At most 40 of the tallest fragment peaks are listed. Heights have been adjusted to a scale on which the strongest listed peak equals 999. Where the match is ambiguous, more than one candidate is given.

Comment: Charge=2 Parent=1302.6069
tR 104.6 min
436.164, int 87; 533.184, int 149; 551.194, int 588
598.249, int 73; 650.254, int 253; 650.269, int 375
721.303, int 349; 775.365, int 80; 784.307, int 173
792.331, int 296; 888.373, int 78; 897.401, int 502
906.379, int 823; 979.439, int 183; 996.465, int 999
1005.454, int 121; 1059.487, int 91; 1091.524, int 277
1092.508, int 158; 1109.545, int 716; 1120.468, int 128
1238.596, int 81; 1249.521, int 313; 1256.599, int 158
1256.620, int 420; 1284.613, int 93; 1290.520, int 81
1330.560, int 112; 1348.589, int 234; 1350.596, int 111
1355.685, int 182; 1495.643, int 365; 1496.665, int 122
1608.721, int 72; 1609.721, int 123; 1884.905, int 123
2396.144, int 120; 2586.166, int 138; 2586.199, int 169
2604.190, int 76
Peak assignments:
436.164 → y5
551.194 → y6 +D
650.269 → y7 +V
721.303 → y8 +A
792.331 → y9 +A
906.379 → y10 +N
1005.454 → y11 +V
1120.468 → y12 +D
1249.521 → y13 +E
1348.589 → y14 +V
1495.643 → y15 +F
1608.721 → y16 +L
598.249 → b5
784.307 → b7 +DA
897.401 → b8 +L
996.465 → b9 +V
1109.545 → b10 +L
1256.620 → b11 +F
1355.685 → b12 +V
533.184 → y6-18
888.373 → y10-18
1330.560 → y14-18
979.439 → b9-17
1091.524 → b10-18
1092.508 → b10-17
1238.596 → b11-18
2396.144 → b23-18
2604.190 → p
1609.721 → y16 M+1
ID: NQEPEDALVLFVEDVNAAVDGSTDG 0.99
PTMs: none; Elemental formula: C110H170N28O45; Share of listed intensity explained: 85%; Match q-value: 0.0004; From protein: Capsid and scaffold protein (A0A6M4B771); Location: 309-333; Peptide ends: one end was not made by the enzyme; Residues the ladder does not order: N1-E5, D6-A7, G21-G25

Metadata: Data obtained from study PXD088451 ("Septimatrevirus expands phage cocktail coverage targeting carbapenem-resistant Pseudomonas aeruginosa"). The protease used was trypsin. The measurements were made on timsTOF HT.